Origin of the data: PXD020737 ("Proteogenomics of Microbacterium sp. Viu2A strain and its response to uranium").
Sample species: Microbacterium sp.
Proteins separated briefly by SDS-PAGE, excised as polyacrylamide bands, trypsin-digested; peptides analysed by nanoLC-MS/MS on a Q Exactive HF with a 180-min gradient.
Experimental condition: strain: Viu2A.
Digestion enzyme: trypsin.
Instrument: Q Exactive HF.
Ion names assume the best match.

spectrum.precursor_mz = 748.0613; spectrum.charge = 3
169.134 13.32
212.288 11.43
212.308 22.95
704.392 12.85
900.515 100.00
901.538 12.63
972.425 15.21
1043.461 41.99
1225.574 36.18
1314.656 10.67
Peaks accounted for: 900.515 y9 | 1043.461 b10 | 1225.574 b12-18 | 972.425 b9 | 704.392 y7
Proposed peptide: GQEVRDTGEAISVPVGDVTKGK
Confidence: weak, 60%
Next best: something else (weak, 40%)
Neutral mass: 2241.162 Da